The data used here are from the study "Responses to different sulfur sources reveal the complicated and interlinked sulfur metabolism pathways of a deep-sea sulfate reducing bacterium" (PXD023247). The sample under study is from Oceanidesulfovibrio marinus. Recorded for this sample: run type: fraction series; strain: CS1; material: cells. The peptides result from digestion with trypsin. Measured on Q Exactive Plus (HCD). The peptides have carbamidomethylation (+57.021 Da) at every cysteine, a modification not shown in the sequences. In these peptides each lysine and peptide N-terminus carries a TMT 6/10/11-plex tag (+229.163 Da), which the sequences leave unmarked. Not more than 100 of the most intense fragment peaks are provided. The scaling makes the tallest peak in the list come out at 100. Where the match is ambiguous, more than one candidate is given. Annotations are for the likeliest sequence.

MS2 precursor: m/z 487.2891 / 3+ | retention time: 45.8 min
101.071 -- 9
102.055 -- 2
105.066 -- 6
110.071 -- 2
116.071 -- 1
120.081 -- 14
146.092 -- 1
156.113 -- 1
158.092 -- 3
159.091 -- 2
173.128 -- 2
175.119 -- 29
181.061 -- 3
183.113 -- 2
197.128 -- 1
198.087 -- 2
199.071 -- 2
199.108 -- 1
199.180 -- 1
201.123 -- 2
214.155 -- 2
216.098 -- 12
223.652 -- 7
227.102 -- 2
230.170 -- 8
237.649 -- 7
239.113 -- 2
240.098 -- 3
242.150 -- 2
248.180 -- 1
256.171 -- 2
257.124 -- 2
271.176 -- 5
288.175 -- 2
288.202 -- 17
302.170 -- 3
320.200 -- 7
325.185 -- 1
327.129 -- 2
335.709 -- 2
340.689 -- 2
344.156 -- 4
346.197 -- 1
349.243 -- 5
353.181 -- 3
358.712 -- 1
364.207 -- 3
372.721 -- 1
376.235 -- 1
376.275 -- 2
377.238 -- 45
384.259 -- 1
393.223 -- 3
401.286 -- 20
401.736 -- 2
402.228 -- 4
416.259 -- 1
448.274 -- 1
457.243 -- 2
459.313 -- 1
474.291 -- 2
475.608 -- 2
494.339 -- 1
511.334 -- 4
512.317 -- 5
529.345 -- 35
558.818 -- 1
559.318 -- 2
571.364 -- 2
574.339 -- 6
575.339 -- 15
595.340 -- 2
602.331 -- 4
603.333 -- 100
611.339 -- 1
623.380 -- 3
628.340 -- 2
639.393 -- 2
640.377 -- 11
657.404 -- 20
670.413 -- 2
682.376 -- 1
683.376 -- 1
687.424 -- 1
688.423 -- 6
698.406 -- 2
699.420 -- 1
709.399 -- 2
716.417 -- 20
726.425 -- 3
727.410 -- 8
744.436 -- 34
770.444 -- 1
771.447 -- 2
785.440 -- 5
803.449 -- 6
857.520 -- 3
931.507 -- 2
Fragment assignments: 175.119 y1 +R, 288.202 y2 +L, 401.286 y3 +I, 529.345 y4 +Q, 657.404 y5 +Q, 744.436 y6 +S, 372.721 y6^2, 857.520 y7 +I, 377.238 b1 +F, 474.291 b2 +P, 603.333 b3 +E, 716.417 b4 +I, 803.449 b5 +S, 931.507 b6 +Q, 158.092 y1-NH3, 271.176 y2-NH3, 384.259 y3-NH3, 511.334 y4-H2O, 512.317 y4-NH3, 640.377 y5-NH3, 726.425 y6-H2O, 727.410 y6-NH3, 364.207 y6-NH3^2, 698.406 b4-H2O, 785.440 b5-H2O, 349.243 a1, 575.339 a3, 688.423 a4, 173.128 internal-IS-CO, 183.113 internal-IS-H2O, 198.087 internal-SQ-H2O, 199.108 internal-PE-CO, 201.123 internal-IS, 214.155 internal-QI-CO, 216.098 internal-SQ, 227.102 internal-PE, 242.150 internal-QI, 257.124 internal-QQ, 344.156 internal-SQQ, 457.243 internal-ISQQ, 101.071 imm. Q, 102.055 imm. E, 120.081 imm. F, 230.170 tag ion
Best candidate: FPEISQQILR
Assignment confidence: confident
PTMs: only the fixed ones
Elemental formula: C64[13C]4H111N16[15N]O18
Calculated mass: 1458.8398 Da
Explained intensity: 79%
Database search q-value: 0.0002
Protein: 4Fe-4S dicluster domain-containing protein (E8L03_10985, A0ABX6NFS2)
Position in protein: 662-671
Stretches of unproven order: none
Another precursor seems to contribute: AFYAFPDLQR (3+), giving 416.259 y3, 448.274 b2, 611.339 b3, 628.340 y5, 682.376 b4